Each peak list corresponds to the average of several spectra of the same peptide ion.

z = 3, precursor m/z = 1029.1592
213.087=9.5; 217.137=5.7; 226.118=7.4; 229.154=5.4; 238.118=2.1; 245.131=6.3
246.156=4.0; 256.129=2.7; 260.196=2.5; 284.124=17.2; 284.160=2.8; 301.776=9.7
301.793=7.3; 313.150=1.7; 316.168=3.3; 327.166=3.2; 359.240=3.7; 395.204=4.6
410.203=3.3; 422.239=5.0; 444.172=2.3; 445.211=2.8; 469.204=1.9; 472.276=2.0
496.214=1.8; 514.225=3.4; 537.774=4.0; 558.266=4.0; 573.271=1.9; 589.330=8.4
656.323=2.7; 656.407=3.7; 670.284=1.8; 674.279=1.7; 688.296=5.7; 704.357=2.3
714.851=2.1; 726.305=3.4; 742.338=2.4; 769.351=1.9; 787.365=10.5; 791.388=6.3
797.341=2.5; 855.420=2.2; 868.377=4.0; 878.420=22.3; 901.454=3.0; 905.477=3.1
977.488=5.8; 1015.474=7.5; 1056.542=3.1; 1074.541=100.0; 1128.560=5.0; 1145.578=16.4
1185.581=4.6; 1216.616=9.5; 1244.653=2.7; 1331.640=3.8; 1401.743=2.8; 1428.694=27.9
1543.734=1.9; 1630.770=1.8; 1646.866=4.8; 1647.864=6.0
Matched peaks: 246.16 -> y2 +AR; 359.24 -> y3 +I; 589.33 -> y5 +TE; 704.36 -> y6 +D; 791.39 -> y7 +S; 878.42 -> y8 +S; 977.49 -> y9 +V; 1074.54 -> y10 +P; 537.77 -> y10²⁺; 1145.58 -> y11 +A; 1216.62 -> y12 +A; 1331.64 -> y13 +D; 1428.69 -> y14 +P; 714.85 -> y14²⁺; 245.13 -> b2 +LM; 316.17 -> b3 +A; 445.21 -> b4 +E; 573.27 -> b6 +GA; 688.30 -> b7 +D; 787.37 -> b8 +V; 1015.47 -> b10 +ID; 1128.56 -> b11 +L; 1185.58 -> b12 +G; 1543.73 -> b16; 670.28 -> b7-H2O; 769.35 -> b8-H2O; 217.14 -> a2; 213.09 -> PD internal; 284.12 -> PDA internal; 284.16 -> LGP[Oxidation] internal
Assignment: LMAEGADVIDLGP[Oxidation]ASSNPDAAPVSSDTEIAR
Confidence: 0.99
Modified residues: oxidation on P13
Chemical formula: C128H209N35O51S
Theoretical neutral mass: 3084.4557 Da
Backbone bonds with an ion: 22 of 30
Stretches of unproven order: L1-M2, G5-A6, I9-D10, P13-S16, T27-E28, A30-R31

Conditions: Source species: Escherichia coli. Fragmentation was carried out by HCD.